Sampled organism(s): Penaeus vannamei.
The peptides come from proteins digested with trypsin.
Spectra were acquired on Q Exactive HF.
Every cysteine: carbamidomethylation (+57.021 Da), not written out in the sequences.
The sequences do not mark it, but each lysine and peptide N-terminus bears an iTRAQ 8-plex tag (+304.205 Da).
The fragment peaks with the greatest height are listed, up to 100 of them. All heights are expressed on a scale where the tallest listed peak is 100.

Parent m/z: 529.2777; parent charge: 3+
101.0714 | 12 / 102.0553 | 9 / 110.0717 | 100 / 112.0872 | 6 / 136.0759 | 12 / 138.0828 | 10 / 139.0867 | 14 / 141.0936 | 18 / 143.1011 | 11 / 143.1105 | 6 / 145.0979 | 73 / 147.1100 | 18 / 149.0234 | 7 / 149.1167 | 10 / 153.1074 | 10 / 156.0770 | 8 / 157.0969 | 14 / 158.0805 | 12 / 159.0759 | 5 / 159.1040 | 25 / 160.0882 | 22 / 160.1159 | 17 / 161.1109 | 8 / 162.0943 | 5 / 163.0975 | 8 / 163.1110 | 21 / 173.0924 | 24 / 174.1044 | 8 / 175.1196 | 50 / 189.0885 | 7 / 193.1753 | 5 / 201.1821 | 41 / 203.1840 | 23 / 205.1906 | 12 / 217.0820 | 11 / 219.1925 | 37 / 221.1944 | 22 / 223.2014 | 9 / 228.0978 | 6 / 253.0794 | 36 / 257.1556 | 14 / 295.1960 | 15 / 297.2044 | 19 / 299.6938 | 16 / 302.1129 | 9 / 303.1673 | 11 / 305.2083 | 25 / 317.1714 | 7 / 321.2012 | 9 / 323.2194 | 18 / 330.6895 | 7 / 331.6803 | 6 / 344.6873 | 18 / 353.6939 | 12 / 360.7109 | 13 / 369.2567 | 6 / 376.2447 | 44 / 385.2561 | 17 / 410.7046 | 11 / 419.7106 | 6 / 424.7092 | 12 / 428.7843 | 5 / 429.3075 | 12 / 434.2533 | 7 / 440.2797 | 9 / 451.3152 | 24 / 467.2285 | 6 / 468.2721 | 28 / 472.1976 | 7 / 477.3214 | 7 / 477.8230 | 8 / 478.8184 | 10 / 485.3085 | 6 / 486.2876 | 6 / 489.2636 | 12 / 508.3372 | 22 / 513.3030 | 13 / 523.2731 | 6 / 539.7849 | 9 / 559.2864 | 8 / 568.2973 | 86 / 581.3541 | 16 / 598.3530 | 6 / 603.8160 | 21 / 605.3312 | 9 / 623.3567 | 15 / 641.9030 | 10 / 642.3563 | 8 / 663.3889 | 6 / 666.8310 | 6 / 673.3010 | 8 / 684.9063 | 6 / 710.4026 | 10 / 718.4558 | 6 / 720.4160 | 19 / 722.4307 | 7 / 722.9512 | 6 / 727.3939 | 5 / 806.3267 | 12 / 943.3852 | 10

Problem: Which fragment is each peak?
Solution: 451.3152 = y1 +K, 508.3372 = y2 +G, 623.3567 = y3 +D, 720.4160 = y4 +P, 360.7109 = y4++, 468.2721 = b1 +Y, 605.3312 = b2 +H, 303.1673 = b2++, 353.6939 = b3++ +T, 344.6873 = b3-H2O++, 440.2797 = a1, 523.2731 = precursor-H2O+++, 110.0717 = immonium H, 136.0759 = immonium Y, 305.2083 = whole tag

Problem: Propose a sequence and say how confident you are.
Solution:
1. YHTCPDGK: secure, 99%